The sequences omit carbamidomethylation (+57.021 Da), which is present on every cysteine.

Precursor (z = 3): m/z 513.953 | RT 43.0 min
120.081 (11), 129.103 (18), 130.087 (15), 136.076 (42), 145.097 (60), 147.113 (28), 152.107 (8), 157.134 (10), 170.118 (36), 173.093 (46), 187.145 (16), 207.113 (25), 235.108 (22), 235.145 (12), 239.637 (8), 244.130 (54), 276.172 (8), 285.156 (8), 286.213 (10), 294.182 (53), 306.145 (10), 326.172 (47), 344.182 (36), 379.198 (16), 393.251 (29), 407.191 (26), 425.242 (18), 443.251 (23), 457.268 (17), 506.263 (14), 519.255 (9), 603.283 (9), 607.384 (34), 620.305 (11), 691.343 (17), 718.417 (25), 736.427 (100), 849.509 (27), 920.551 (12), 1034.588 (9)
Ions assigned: 147.113 -> y1, 294.182 -> y2, 393.251 -> y3, 607.384 -> y4, 736.427 -> y5, 849.509 -> y6, 920.551 -> y7, 1034.588 -> y8, 173.093 -> b2, 244.130 -> b3, 407.191 -> b4, 506.263 -> b5, 620.305 -> b6, 691.343 -> b7, 129.103 -> y1-H2O, 130.087 -> y1-NH3, 276.172 -> y2-H2O, 718.417 -> y5-H2O, 603.283 -> b6-NH3, 145.097 -> a2, 379.198 -> a4, 207.113 -> internal-AY-CO, 235.108 -> internal-AY, 285.156 -> internal-VNA, 306.145 -> internal-AAY, 326.172 -> internal-EK(hib)-H2O, 344.182 -> internal-EK(hib), 425.242 -> internal-EK(hib)V-H2O, 443.251 -> internal-EK(hib)V, 457.268 -> internal-IEK(hib), 120.081 -> immonium F, 136.076 -> immonium Y
Interpretation: TAAYVNAIEK(hib)VFK [90%]
PTMs: hydroxyisobutyrylation on K10 | Monoisotopic mass: 1538.8344 Da | Bond coverage: 11 of 12 | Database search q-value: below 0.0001 | Source protein: Glutamate dehydrogenase 1, mitochondrial (Glud1, P26443) | Location: 536-548 | Taxon: Mus musculus | Precursor neutral mass: 1538.837 Da | Stretches of unproven order: T1-A2

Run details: Sample from Mus musculus. The study examines how lactate accumulating during the ischemia stage of ischemic stroke affects brain injury through protein lysine lactylation. Label-free proteome and lactylproteome profiling compared mouse ischemic cortex from sham mice, mice after 6 h ischemia, and mice after 1.5 h ischemia plus 24 h reperfusion, with three replicates per group. Digestion enzyme: trypsin. Acquisition details: instrument Q Exactive Plus, fragmentation HCD.